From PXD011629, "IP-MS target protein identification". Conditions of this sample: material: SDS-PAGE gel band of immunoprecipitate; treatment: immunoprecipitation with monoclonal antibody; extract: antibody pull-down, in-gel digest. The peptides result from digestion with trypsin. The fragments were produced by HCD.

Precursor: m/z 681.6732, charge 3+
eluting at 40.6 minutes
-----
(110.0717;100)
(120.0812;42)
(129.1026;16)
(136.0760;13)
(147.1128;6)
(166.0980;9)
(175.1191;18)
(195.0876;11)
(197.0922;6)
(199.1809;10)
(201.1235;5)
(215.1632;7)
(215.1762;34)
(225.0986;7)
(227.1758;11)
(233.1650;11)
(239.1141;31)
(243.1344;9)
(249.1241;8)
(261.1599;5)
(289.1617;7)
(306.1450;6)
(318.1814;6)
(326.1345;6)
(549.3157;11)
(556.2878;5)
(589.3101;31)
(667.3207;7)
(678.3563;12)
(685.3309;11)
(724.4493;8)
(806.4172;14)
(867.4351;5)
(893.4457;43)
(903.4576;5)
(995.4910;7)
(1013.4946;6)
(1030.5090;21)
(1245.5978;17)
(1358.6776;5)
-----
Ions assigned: 175.12 is y1; 289.16 is y2; 549.32 is y4; 678.36 is y5; 806.42 is y6; 893.45 is y7; 1030.51 is y8; 1245.60 is y10; 1358.68 is y11; 239.11 is b2; 556.29 is b5; 685.33 is b6; 667.32 is b6-18; 867.44 is b8-18; 995.49 is b9-18; 201.12 is IS internal; 225.10 is HS internal; 233.17 is FL-28 internal; 243.13 is LE internal; 261.16 is FL internal; 306.15 is TGF internal; 318.18 is GFL internal; 110.07 is imm(H); 120.08 is imm(F)
First choice: HTGFLEISQHSQEFINR [0.99]
Modified residues: none | Formula: C90H135N27O28 | Theoretical neutral mass: 2041.9970 Da | Error: +0.4 ppm | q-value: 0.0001 | Measured neutral mass: 2041.998 Da